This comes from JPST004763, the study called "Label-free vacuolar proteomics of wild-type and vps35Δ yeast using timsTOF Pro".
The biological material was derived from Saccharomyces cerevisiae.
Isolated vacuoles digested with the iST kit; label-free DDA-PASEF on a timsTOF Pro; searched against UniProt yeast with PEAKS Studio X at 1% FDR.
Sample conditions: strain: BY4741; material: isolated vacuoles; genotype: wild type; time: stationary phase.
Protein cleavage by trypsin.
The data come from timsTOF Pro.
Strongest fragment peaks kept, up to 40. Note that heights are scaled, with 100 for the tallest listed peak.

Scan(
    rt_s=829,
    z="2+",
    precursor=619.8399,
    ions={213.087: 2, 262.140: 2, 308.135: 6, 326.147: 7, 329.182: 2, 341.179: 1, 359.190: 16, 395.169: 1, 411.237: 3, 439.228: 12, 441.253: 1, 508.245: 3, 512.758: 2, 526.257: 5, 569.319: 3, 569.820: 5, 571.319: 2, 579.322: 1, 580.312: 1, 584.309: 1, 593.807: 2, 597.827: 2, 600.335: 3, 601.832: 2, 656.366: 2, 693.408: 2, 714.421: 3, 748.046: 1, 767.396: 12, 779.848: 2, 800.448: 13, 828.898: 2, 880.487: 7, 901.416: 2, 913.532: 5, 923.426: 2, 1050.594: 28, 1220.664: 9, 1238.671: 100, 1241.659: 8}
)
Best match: TSHLSLQIPDK, 0.99
Molecular formula: C54H91N15O18 | Error: -1.1 ppm | Explained intensity: 81% | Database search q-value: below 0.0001 | Source protein: Mannosyl-oligosaccharide glucosidase (CWH41, P53008) | Protein positions: 226-236 | Order taken from the database: D10-K11
Fragment annotation:
- 213.087: internal PD
- 262.140: y2+
- 308.135: b3-H2O+
- 326.147: b3+
- 329.182: internal SLQ
- 341.179: y3-H2O+
- 359.190: y3+
- 411.237: a4+
- 439.228: b4+
- 508.245: b5-H2O+
- 526.257: b5+
- 569.319: y10++
- 600.335: y5+
- 767.396: b7+
- 800.448: y7+
- 880.487: b8+
- 913.532: y8+
- 1050.594: y9+
- 1238.671: parent+